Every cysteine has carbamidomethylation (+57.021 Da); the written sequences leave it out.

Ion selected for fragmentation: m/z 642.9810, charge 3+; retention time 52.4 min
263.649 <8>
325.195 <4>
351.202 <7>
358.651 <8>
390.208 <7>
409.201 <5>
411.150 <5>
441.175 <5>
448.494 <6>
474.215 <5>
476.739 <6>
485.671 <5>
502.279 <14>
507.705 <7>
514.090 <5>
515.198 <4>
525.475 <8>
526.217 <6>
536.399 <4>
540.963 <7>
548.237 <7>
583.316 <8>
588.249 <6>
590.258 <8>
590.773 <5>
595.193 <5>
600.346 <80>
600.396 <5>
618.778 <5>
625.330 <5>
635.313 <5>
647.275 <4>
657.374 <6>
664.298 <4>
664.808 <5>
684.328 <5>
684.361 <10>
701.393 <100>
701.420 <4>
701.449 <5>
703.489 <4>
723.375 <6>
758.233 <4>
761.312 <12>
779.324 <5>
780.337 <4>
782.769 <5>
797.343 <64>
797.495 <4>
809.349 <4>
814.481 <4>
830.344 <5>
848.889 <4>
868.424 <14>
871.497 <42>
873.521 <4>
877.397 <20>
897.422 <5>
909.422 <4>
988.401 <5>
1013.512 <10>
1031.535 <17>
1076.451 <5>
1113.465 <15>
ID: ESHSQLDVCGITPLNTR
Confidence: 99%
Next best: nothing close
Elemental formula: C79H131N25O29S
Error: -2.8 ppm
Share of listed intensity explained: 57%
Bonds covered: 8 of 16
Neutral mass: 1925.921 Da
Peak identities: y6++ = 351.202 | y3 = 390.208 | b4 = 441.175 | b10-H2O++ = 548.237 | y5-NH3 = 583.316 | y5 = 600.346 | b12++ = 664.298 | y6-NH3 = 684.361 | y6 = 701.393 | b7-H2O = 779.324 | b7 = 797.343 | y7 = 814.481 | y8 = 871.497 | y9-H2O = 1013.512 | y9 = 1031.535 | b10 = 1113.465

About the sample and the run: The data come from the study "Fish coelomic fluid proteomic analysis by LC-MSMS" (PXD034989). The peptides result from digestion with trypsin. Which instrument? timsTOF Pro.